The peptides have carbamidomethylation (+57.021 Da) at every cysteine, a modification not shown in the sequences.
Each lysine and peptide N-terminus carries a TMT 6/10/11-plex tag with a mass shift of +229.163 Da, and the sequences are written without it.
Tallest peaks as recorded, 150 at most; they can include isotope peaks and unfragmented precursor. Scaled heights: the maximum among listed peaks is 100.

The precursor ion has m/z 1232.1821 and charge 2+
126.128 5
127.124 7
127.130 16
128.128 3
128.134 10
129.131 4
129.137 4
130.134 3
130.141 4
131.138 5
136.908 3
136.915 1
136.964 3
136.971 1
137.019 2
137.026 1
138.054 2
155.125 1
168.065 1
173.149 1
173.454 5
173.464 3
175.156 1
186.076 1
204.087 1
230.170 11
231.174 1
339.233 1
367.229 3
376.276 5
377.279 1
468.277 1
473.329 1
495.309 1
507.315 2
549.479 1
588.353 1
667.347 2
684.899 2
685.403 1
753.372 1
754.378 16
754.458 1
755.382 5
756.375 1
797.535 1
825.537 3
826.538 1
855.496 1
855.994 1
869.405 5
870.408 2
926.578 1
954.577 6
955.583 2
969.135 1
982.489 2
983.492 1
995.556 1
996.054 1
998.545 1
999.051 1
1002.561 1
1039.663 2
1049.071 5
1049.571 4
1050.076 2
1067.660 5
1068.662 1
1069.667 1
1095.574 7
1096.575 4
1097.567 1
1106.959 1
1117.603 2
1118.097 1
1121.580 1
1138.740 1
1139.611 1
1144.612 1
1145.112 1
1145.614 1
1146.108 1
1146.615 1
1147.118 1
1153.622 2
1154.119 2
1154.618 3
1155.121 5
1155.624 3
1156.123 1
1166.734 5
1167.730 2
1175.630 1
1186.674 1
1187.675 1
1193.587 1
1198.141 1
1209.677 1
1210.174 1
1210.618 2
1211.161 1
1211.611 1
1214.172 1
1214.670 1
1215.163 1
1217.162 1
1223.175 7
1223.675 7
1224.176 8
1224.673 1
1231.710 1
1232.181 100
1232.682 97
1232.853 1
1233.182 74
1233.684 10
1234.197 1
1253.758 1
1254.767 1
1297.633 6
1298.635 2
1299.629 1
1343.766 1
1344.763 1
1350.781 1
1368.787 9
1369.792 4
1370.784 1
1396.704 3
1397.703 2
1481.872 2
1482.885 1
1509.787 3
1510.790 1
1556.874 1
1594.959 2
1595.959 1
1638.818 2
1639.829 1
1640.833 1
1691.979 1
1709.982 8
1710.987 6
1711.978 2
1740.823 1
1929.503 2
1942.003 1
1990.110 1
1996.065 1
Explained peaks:
376.276 → y1 +K
507.315 → y2 +M
667.347 → y3 +C
754.378 → y4 +S
869.405 → y5 +D
982.489 → y6 +I
1095.574 → y7 +L
1297.633 → y9 +SD
1396.704 → y10 +V
1509.787 → y11 +I
1638.818 → y12 +E
998.545 → y13^2+ +K
1049.071 → y14^2+ +T
367.229 → b1 +H
468.277 → b2 +T
825.537 → b3 +K
954.577 → b4 +E
1067.660 → b5 +I
1166.734 → b6 +V
1253.758 → b7 +S
1368.787 → b8 +D
684.899 → b8^2+
1481.872 → b9 +L
1594.959 → b10 +I
1709.982 → b11 +D
855.496 → b11^2+
1350.781 → b8-H2O
1691.979 → b11-H2O
339.233 → a1
797.535 → a3
926.578 → a4
1039.663 → a5
1138.740 → a6
1223.175 → precursor-H2O^2+
1232.181 → precursor^2+
588.353 → int TKE
230.170 → cleaved tag
126.128 → reporter
127.124 → reporter
127.130 → reporter
128.128 → reporter
128.134 → reporter
129.131 → reporter
129.137 → reporter
130.134 → reporter
130.141 → reporter
131.138 → reporter
231.174 → cleaved tag M+1
377.279 → y1 M+1
685.403 → b8^2+ M+1
755.382 → y4 M+1
826.538 → b3 M+1
855.994 → b11^2+ M+1
870.408 → y5 M+1
955.583 → b4 M+1
983.492 → y6 M+1
999.051 → y13^2+ M+1
1049.571 → y14^2+ M+1
1050.076 → y14^2+ M+2
1068.662 → b5 M+1
1069.667 → b5 M+2
1096.575 → y7 M+1
1167.730 → b6 M+1
1223.675 → precursor-H2O^2+ M+1
1224.176 → precursor-H2O^2+ M+2
1224.673 → precursor-H2O^2+ M+3
1232.682 → precursor^2+ M+1
1233.182 → precursor^2+ M+2
1233.684 → precursor^2+ M+3
1254.767 → b7 M+1
1298.635 → y9 M+1
1299.629 → y9 M+2
1369.792 → b8 M+1
1370.784 → b8 M+2
1397.703 → y10 M+1
1482.885 → b9 M+1
1510.790 → y11 M+1
1595.959 → b10 M+1
1639.829 → y12 M+1
1640.833 → y12 M+2
1710.987 → b11 M+1
1711.978 → b11 M+2
Best candidate: HTKEIVSDLIDSCMK (very strong, 99%)
PTMs: only the fixed ones
Elemental formula: C98[13C]12H186N23[15N]3O32S2
Precursor error: +0.6 ppm
Intensity explained: 87%
Bond coverage: 14 of 14
Observed mass: 2462.350 Da

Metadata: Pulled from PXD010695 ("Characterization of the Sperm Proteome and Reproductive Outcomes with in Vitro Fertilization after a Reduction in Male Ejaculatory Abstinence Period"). organism=Homo sapiens. Conditions of this sample: material: sperm from semen; clinical group: normal. Enzyme: trypsin. Fragmentation was carried out by HCD, with Orbitrap Fusion as the instrument.